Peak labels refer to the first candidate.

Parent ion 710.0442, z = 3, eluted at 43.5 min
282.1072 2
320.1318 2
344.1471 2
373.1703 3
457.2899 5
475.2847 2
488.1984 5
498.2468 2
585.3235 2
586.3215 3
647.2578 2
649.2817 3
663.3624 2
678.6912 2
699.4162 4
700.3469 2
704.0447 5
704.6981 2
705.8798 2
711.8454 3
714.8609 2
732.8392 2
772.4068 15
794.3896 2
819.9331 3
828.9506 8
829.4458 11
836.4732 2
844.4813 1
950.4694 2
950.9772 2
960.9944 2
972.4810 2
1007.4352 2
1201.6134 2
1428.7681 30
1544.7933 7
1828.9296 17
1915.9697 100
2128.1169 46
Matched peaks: y4 at 457.2899, y5 +E at 586.3215, y6 +L at 699.4162, y7 +H at 836.4732, y8^2 +I at 475.2847, y13 at 1428.7681, y14^2 +D at 772.4068, y15^2 +I at 828.9506, y17 +GD at 1828.9296, y18 +S at 1915.9697, b6 at 585.3235, b7 +D at 700.3469, y13-18^2 at 705.8798, y15-18^2 at 819.9331, precursor-18^3 at 704.0447, precursor at 2128.1169, internal DID at 344.1471, internal ISGD at 373.1703, y15^2 isotope at 829.4458
Assignment: VISGDIDPTSGHIHLEPGKR
Probability: 0.99
Other contenders: none
PTMs: none; Formula: C92H150N28O30; Intensity explained: 84%; Bonds covered: 10 of 19; Source protein: Probable ATP-binding protein YbiT (SAMN05444388_10220, A0A1M6XU67); Measured neutral mass: 2127.111 Da

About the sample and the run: This one is from Flavobacterium johnsoniae. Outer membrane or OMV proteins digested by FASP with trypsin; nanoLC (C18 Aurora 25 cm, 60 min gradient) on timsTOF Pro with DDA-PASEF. The sample: medium: CYE medium. Digested with trypsin. The measurements were made on timsTOF Pro.